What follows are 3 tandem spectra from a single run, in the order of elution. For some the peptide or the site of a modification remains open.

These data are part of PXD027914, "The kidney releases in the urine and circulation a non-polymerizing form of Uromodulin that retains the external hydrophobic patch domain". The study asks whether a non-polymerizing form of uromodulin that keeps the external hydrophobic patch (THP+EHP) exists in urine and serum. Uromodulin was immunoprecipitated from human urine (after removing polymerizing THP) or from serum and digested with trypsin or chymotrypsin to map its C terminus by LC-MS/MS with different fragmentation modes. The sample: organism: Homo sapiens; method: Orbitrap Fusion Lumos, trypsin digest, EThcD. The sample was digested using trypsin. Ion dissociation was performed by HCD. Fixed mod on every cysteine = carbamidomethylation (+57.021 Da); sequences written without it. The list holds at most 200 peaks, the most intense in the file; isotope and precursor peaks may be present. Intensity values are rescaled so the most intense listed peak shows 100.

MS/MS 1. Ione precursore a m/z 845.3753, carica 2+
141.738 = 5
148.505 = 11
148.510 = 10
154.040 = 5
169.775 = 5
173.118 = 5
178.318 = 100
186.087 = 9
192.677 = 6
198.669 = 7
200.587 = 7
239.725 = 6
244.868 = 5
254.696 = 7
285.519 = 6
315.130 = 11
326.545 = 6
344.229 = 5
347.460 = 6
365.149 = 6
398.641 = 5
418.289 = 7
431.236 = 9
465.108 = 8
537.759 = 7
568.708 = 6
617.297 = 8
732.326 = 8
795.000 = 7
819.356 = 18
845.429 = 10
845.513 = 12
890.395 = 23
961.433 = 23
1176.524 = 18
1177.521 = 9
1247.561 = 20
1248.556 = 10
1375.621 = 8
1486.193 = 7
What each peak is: 431.236 is y4; 617.297 is y6; 732.326 is y7; 819.356 is y8; 890.395 is y9; 961.433 is y10; 1176.524 is y12; 1247.561 is y13; 1375.621 is y14; 186.087 is b2; 315.130 is b3; 1177.521 is y12+i; 1248.556 is y13+i
Candidate: NAEQASQAASDADGQAR - 0.99

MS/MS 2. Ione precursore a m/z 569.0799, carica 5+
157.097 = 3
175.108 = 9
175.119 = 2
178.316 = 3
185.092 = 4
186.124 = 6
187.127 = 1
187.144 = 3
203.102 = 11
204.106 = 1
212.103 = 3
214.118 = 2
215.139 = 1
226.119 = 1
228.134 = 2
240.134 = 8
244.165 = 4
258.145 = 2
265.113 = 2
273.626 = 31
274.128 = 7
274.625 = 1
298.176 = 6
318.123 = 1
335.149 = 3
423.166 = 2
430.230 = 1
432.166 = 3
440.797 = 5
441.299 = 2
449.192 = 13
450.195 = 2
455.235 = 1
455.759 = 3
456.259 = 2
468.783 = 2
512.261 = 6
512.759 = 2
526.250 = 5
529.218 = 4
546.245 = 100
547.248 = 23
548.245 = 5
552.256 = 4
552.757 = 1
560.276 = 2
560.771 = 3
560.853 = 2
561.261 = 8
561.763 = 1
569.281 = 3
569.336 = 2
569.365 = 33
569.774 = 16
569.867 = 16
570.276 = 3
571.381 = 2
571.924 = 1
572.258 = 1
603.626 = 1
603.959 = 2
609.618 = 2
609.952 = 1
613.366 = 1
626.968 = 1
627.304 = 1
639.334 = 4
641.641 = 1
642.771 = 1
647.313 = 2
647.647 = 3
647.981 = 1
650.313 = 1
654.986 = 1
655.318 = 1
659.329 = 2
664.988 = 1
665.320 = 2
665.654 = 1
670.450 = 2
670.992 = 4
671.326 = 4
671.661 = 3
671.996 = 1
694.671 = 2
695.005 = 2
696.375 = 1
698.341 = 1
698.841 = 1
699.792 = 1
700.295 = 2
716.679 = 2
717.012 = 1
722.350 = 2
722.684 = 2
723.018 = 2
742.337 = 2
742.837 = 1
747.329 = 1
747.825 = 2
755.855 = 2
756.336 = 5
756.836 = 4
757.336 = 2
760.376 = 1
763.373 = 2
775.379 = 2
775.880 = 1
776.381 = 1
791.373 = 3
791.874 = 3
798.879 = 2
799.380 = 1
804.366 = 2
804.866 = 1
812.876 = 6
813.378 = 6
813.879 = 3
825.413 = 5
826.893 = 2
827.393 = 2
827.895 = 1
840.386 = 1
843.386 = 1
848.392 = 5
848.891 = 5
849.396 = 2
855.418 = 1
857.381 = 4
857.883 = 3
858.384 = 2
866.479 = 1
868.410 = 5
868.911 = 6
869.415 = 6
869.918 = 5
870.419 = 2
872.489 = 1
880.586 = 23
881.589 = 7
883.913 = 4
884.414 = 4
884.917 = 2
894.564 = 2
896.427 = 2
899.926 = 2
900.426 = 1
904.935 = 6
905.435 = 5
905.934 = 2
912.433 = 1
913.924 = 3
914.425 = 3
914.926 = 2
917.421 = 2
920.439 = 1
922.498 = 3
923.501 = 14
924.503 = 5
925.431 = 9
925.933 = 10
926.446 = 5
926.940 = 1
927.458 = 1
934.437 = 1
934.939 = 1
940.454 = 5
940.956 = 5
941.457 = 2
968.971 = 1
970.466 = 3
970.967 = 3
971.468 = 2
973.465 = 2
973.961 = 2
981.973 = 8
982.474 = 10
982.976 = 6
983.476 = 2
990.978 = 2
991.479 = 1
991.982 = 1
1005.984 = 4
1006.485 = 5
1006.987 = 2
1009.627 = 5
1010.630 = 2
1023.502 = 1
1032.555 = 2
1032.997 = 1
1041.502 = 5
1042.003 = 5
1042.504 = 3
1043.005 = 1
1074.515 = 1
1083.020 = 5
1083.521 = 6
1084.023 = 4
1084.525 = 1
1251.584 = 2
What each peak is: 175.119 is y1; 335.149 is y2; 449.192 is y3; 546.245 is y4; 273.626 is y4(2+); 659.329 is y5; 760.376 is y6; 203.102 is b2; 430.230 is b4; 857.381 is b16(2+); 571.924 is b16(3+); 913.924 is b17(2+); 609.618 is b17(3+); 970.466 is b18(2+); 647.313 is b18(3+); 1005.984 is b19(2+); 670.992 is b19(3+); 1041.502 is b20(2+); 694.671 is b20(3+); 318.123 is y2-NH3; 432.166 is y3-NH3; 529.218 is y4-NH3; 265.113 is y4-NH3(2+); 185.092 is b2-H2O; 298.176 is b3-H2O; 1032.997 is b20-NH3(2+); 1083.020 is b21-H2O(2+); 175.108 is a2; 187.144 is internal TL-CO; 212.103 is internal PN; 215.139 is internal TL; 228.134 is internal LN; 204.106 is b2+i; 274.128 is y4(2+)+i; 450.195 is y3+i; 547.248 is y4+i; 572.258 is b16(3+)+i; 609.952 is b17(3+)+i; 647.647 is b18(3+)+i; 647.981 is b18(3+)+2i; 671.326 is b19(3+)+i; 671.661 is b19(3+)+2i; 671.996 is b19(3+)+3i; 695.005 is b20(3+)+i; 857.883 is b16(2+)+i; 858.384 is b16(2+)+2i; 914.425 is b17(2+)+i; 914.926 is b17(2+)+2i; 970.967 is b18(2+)+i; 971.468 is b18(2+)+2i; 1006.485 is b19(2+)+i; 1006.987 is b19(2+)+2i; 1042.003 is b20(2+)+i; 1042.504 is b20(2+)+2i; 1043.005 is b20(2+)+3i; 1083.521 is b21-H2O(2+)+i; 1084.023 is b21-H2O(2+)+2i; 1084.525 is b21-H2O(2+)+3i
Candidate: TTLNGEGLQHEDGHSHILAATIPNCR - 0.45 / TTLNGEGLQHEDGHSHLLAATIPNCR - 0.45
The I/L forms fit the peaks equally well.
Another precursor seems to contribute: KEPLVLTLPK (2+, m/z 569.37): 244.165 is y2; 258.145 is b2; 571.381 is y5; 670.450 is y6; 880.586 is y8; 894.564 is b8; 1009.627 is y9

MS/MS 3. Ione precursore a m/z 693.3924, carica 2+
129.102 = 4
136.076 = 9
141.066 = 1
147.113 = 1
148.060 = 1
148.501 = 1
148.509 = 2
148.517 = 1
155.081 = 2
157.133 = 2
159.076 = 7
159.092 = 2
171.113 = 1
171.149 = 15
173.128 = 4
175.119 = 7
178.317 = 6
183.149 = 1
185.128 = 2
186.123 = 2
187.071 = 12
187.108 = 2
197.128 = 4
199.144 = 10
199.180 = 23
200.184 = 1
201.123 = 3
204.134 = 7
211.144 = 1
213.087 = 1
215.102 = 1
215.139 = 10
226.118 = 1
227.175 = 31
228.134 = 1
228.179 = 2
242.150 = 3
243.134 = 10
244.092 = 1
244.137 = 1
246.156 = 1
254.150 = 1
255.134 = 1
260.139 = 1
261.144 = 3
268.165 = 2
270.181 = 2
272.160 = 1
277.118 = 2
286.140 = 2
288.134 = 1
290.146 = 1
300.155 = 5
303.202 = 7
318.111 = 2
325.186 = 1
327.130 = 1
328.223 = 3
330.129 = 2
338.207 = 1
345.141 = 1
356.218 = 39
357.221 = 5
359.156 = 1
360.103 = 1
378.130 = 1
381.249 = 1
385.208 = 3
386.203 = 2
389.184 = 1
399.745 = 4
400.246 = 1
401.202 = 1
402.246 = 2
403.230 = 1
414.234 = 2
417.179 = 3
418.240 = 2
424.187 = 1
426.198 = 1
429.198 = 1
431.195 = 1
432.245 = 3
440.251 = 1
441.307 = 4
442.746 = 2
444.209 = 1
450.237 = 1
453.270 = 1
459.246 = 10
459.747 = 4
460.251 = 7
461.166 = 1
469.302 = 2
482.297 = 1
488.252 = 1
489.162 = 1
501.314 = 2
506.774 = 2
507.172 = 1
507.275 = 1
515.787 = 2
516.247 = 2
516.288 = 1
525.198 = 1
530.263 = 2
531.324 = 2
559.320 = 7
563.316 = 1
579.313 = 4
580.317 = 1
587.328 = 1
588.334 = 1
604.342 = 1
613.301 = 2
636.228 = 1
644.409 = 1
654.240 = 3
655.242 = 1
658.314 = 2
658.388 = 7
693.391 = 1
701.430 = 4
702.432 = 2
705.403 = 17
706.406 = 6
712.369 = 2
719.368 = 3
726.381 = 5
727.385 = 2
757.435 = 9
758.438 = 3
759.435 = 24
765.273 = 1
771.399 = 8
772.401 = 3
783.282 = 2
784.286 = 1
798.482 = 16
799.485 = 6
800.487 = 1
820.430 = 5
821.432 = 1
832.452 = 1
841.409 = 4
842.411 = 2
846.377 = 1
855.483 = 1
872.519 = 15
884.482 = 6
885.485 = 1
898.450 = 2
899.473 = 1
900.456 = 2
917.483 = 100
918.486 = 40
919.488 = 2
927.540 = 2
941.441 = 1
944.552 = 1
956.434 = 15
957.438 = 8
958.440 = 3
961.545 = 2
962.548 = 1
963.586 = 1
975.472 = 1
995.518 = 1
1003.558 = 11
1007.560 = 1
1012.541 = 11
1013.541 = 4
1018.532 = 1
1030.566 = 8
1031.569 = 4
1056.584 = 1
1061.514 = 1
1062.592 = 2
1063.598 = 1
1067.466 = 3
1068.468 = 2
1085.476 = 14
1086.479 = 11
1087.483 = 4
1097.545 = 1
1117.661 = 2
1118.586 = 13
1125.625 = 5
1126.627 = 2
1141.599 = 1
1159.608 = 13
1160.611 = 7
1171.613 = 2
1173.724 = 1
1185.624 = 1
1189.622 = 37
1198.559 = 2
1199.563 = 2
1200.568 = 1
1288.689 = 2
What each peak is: 175.119 is y1; 402.246 is y3; 501.314 is y4; 705.403 is y6; 820.430 is y7; 917.483 is y8; 459.246 is y8(2+); 1030.566 is y9; 515.787 is y9(2+); 1159.608 is y10; 227.175 is b2; 356.218 is b3; 469.302 is b4; 899.473 is y8-H2O; 900.456 is y8-NH3; 450.237 is y8-H2O(2+); 1141.599 is y10-H2O; 338.207 is b3-H2O; 199.180 is a2; 328.223 is a3; 441.307 is a4; 693.391 is precursor(2+); 417.179 is internal PDGF; 453.270 is internal LEIP; 200.184 is a2+i; 228.179 is b2+i; 357.221 is b3+i; 459.747 is y8(2+)+i; 516.288 is y9(2+)+i; 706.406 is y6+i; 821.432 is y7+i; 918.486 is y8+i; 919.488 is y8+2i; 1031.569 is y9+i; 1160.611 is y10+i
Candidate: LLEIPDGFVVQR - 0.99
Another precursor seems to contribute: VVADMLTVVGIDR (2+, m/z 694.39): 199.144 is b2; 270.181 is b3; 290.146 is y2; 385.208 is b4; 403.230 is y3; 460.251 is y4; 516.247 is b5; 559.320 is y5; 658.388 is y6; 759.435 is y7; 872.519 is y8; 1003.558 is y9; 1118.586 is y10; 1189.622 is y11; 1288.689 is y12